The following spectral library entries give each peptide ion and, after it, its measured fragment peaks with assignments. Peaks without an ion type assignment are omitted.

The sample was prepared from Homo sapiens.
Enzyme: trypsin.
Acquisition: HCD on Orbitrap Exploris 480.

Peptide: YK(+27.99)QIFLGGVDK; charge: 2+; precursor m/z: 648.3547
#1 (120.080; 11) "imm(F)"
#2 (129.102; 21) "y1-H2O"
#3 (136.075; 100) "imm(Y)"
#4 (262.141; 13) "y2"
#5 (320.159; 81) "b2"
#6 (448.215; 24) "b3"
#7 (475.248; 31) "y5"
#8 (588.332; 29) "y6"
#9 (735.402; 62) "y7"
#10 (848.482; 52) "y8"
#11 (959.505; 22) "y9-NH3"
#12 (976.547; 57) "y9"
#13 (1132.632; 16) "y10"
Posterior probability: 90%

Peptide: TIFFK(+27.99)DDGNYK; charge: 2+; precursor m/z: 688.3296
#1 (120.080; 31) "imm(F)"
#2 (130.085; 1) "y1-NH3"
#3 (136.074; 1) "imm(Y)"
#4 (147.113; 3) "y1"
#5 (187.143; 100) "a2"
#6 (215.138; 33) "b2"
#7 (267.148; 20) "int FF-CO"
#8 (272.122; 1) "int K(+27.99)D"
#9 (295.144; 4) "int FF"
#10 (304.165; 3) "int FK(+27.99)"
#11 (310.176; 3) "y2"
#12 (362.207; 6) "b3"
#13 (387.147; 1) "int K(+27.99)DD"
#14 (402.127; 1) "int DDGN"
#15 (419.192; 1) "int FK(+27.99)D"
#16 (434.194; 2) "y7^2+"
#17 (451.232; 5) "int FFK(+27.99)"
#18 (481.239; 11) "y4"
#19 (507.728; 7) "y8^2+"
#20 (566.260; 1) "int FFK(+27.99)D"
#21 (581.263; 12) "y9^2+"
#22 (596.266; 10) "y5"
#23 (694.266; 2) "y6-NH3"
#24 (711.292; 21) "y6"
#25 (867.380; 34) "y7"
#26 (1014.448; 28) "y8"
#27 (1143.499; 2) "y9-H2O"
#28 (1144.503; 2) "y9-H2O iso1"
#29 (1161.518; 48) "y9"
Posterior probability: 90%